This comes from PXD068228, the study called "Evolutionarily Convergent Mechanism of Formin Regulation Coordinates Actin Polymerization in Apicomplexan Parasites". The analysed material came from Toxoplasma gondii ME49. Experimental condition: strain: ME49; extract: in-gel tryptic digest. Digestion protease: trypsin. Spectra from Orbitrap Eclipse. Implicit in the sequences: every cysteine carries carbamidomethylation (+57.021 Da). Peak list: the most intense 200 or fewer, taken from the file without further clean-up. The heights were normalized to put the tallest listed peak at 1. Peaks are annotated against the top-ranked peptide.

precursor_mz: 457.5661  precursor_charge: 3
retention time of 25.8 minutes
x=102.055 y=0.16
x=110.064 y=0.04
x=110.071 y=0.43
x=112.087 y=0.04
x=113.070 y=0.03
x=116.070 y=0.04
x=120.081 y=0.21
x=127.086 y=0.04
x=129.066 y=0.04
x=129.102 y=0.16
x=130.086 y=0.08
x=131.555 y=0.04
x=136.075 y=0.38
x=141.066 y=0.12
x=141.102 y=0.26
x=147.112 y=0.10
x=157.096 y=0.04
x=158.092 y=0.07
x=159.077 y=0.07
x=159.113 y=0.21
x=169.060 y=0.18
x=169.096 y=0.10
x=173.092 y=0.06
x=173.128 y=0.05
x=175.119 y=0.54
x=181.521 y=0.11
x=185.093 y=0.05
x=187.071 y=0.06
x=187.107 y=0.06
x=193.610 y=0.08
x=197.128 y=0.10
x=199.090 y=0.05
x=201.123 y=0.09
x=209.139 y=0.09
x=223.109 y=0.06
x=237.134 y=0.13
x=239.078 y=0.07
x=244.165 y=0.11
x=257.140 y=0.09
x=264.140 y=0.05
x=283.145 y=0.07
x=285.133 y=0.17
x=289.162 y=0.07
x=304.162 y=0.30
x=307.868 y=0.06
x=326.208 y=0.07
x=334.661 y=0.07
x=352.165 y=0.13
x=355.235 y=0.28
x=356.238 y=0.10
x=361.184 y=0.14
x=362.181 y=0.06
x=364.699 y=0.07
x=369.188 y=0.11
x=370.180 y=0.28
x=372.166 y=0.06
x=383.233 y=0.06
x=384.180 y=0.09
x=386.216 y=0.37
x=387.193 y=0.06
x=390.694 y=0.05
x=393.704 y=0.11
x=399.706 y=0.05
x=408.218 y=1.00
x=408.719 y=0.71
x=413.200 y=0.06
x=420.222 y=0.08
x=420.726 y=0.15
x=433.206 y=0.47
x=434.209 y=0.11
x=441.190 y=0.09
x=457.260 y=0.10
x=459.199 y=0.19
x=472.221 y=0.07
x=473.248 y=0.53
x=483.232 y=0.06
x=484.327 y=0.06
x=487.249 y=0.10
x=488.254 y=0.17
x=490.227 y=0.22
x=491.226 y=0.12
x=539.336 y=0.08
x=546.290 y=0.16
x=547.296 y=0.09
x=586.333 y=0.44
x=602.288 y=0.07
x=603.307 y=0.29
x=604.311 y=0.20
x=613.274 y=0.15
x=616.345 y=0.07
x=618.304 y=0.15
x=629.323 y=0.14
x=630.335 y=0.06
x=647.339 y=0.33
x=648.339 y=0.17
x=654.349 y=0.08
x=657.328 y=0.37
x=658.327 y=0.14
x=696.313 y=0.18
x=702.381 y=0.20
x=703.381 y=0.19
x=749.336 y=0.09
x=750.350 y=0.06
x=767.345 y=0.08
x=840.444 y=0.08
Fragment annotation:
ion	m/z
imm(H)	110.071
imm(R-NH3)	112.087
imm(F)	120.081
y1-NH3+	158.092
y1+	175.119
y3++	193.610
a2+	257.140
b2+	285.133
y2+	289.162
y3-NH3+	369.188
b3+	372.166
b8-H2O++	384.180
y3+	386.216
y8-NH3++	399.706
y8++	408.218
y8++ isotope	408.719
b4-H2O+	441.190
b4+	459.199
y4+	473.248
y5+	586.333
b6+	613.274
b7-H2O+	696.313
b8-H2O+	767.345
Putative IDs: {"HFSSPGTALSPNR": "99%"}
Chemical formula: C59H91N19O19
Cleavages seen: 10 of 12
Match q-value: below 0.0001
From protein: Chloroquine resistance transporter (CRT, A0A059XKS9)
Protein positions: 851-863
Protein's organism: Toxoplasma gondii
Stretches of unproven order: H1-F2, T7-A8